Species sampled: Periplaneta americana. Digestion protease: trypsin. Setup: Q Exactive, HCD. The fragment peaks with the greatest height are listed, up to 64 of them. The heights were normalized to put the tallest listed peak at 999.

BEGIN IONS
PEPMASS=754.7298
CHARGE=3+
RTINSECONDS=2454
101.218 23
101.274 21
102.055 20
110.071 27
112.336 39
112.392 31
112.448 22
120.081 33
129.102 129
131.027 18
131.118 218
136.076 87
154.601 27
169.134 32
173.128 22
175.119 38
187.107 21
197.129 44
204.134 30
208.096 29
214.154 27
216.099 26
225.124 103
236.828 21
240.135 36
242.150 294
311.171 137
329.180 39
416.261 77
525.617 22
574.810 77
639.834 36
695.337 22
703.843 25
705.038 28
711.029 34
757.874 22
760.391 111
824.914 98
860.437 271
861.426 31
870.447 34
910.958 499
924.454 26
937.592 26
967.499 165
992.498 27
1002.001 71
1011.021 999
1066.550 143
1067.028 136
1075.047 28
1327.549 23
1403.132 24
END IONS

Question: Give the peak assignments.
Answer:
175.119  y1
416.261  y4
574.810  y10^2
703.843  y12^2
760.391  y13^2
824.914  y14^2
860.437  y15^2
910.958  y16^2
967.499  y17^2
1011.021  y18^2
1075.047  y19^2
242.150  b2
329.180  b3
861.426  y8-18
695.337  y12-17^2
1002.001  y18-18^2
1066.550  y19-17^2
225.124  b2-17
311.171  b3-18
214.154  a2
216.099  int. QS
102.055  immonium E
136.076  immonium Y

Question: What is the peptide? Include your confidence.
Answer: LQSITAELEEIRGNYEGALR (firm)

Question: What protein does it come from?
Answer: Paramyosin (A0A2P0XJ16), residues 606 to 625; it is shared, with other genes numbering 1.